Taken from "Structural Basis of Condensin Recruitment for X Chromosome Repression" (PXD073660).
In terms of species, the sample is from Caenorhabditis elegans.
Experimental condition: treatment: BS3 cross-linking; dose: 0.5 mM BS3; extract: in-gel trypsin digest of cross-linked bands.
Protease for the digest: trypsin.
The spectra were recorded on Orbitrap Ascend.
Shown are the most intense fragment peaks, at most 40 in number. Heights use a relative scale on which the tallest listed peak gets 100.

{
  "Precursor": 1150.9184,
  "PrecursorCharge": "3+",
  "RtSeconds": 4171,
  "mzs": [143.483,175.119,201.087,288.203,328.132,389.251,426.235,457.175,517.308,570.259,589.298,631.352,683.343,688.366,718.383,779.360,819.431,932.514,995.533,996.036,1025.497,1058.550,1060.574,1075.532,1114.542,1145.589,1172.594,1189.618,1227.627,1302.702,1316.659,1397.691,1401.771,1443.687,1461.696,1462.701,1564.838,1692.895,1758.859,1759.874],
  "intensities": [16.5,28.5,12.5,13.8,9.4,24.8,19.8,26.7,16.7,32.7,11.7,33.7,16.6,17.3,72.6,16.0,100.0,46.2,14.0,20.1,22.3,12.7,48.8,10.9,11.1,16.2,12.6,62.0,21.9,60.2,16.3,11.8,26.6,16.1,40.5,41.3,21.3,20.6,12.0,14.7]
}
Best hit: C(pyrocam)LAEILKTDSLSM(ox)PSIQYVLEQLTSNQTLR
Certainty: 0.70
Competing matches: -
Fragment assignments:
819.43: y7
718.38: y6
1189.62: y10
1302.70: y11
1060.57: y9
932.51: y8
1462.70: b13 iso1
1461.70: b13
631.35: y5
570.26: b5
175.12: y1
457.18: b4
1401.77: y12
389.25: y3
1025.50: b18²⁺
1227.63: b11
1564.84: y13
1692.90: y14
996.04: y17²⁺ iso1
426.24: internal PSIQ
688.37: internal PSIQYV
517.31: y4
683.34: b6
1316.66: b23²⁺
1443.69: b13-H2O
1759.87: b16 iso1
995.53: y17²⁺
288.20: y2
1172.59: y10-NH3
201.09: internal AE
1758.86: b16
1397.69: b13-CH4SO
589.30: internal PSIQY
1114.54: b10
328.13: b3